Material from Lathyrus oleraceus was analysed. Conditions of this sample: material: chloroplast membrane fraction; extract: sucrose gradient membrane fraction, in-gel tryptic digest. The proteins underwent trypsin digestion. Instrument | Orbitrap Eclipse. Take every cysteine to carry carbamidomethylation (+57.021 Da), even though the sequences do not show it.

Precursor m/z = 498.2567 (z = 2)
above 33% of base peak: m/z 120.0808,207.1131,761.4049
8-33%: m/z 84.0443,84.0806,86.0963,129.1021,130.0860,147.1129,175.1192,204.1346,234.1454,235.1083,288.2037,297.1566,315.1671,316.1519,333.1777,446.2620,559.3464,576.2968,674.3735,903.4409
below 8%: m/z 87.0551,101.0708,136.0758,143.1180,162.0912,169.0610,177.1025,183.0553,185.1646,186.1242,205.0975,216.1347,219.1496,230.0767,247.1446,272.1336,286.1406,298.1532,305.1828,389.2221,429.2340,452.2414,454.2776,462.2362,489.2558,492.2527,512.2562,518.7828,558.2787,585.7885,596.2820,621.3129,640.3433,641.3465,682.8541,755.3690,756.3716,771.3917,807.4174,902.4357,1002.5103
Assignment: SFSDIIEGK (confidence 99%)
Modifications: none
Chemical formula: C44H70N10O16
Calculated monoisotopic mass: 994.4971 Da
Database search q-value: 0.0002
Residues whose order the peaks leave open: S1-F2
Peaks accounted for: [(147.1129, "y1"), (204.1346, "y2"), (333.1777, "y3"), (446.2620, "y4"), (559.3464, "y5"), (674.3735, "y6"), (761.4049, "y7"), (235.1083, "b2"), (129.1021, "y1-H2O"), (130.0860, "y1-NH3"), (186.1242, "y2-H2O"), (315.1671, "y3-H2O"), (316.1519, "y3-NH3"), (429.2340, "y4-NH3"), (207.1131, "a2"), (489.2558, "precursor-H2O(2+)"), (84.0443, "imm(E-H2O)"), (84.0806, "imm(K-NH3)"), (86.0963, "imm(L/I)"), (120.0808, "imm(F)")]